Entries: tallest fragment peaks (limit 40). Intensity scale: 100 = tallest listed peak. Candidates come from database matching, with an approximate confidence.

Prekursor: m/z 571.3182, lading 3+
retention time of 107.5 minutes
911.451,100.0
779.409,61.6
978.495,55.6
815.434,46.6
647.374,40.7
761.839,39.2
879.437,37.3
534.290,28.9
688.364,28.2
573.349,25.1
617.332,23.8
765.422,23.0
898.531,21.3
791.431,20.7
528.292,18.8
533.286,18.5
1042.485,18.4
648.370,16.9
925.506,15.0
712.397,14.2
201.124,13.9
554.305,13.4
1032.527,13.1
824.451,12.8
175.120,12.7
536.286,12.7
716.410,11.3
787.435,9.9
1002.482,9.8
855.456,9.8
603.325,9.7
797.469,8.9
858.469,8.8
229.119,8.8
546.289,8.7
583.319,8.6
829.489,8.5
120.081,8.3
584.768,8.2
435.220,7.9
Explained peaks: y2-NH3 (201.124) | y6 (546.289) | b6 (583.319) | y7 (617.332) | y8 (688.364) | b8-H2O (765.422) | y9 (787.435) | y10 (858.469) | b10 (925.506)
Assignment: KQTPAGLSAAVAAAAADAK [probable, 90%]
Modifications: none
Molecular formula: C73H126N22O25
Intensity explained: 16%
Precursor neutral mass: 1710.933 Da
Order not fixed by the main ion series: K1-G6, L7-A9, A14-K19

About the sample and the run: Species in the dataset: Homo sapiens and Toxoplasma gondii RH. Sample conditions: strain: RH AP2XII-1 mAID / AP2XI-2 mAID; material: infected human foreskin fibroblast cells; genotype: AP2XII-1 and AP2XI-2 conditional double knockdown (auxin-inducible degron); treatment: indole-3-acetic acid (AP2 depletion); time: 48 h; medium: DMEM with 10% fetal bovine serum. Digestion enzyme: trypsin. The experiment used Q Exactive HF as its mass spectrometer.